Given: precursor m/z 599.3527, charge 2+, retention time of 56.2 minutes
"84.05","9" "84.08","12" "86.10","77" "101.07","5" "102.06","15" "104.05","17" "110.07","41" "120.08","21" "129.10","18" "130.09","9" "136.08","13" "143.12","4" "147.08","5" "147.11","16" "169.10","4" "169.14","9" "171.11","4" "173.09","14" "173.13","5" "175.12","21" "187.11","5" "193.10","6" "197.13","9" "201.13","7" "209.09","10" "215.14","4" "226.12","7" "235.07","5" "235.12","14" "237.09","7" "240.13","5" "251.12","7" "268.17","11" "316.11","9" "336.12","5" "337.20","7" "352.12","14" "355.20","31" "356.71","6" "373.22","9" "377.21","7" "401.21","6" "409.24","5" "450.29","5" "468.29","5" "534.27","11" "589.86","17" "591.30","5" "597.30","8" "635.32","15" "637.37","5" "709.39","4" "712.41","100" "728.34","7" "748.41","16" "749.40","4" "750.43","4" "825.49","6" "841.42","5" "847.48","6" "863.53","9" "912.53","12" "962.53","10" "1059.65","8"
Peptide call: ATLSIPITPER, confident, 99%
PTMs: none
Molecular formula: C53H92N14O17
Precursor error: +12.0 ppm
Bond coverage: 6 of 10
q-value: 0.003
Species: Homo sapiens
Precursor neutral mass: 1196.691 Da
Specificity: one end was not made by the enzyme
Peak identities:
- y1+, 175.12
- y3+, 401.21
- y6+, 712.41
- y6++, 356.71
- y7+, 825.49
- y8+, 912.53
- b2+, 173.09
- b4+, 373.22
- b3-H2O+, 268.17
- b4-H2O+, 355.20
- b5-H2O+, 468.29
- imm(E-H2O), 84.05
- imm(L/I), 86.10
- imm(E), 102.06

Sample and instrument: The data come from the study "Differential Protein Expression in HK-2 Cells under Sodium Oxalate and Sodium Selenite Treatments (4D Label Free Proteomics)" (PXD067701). The biological material was derived from Homo sapiens. Recorded for this sample: strain: HK-2; material: cells. Protein digestion was performed with trypsin. The mass spectrometer used was Q Exactive, with HCD as the fragmentation method.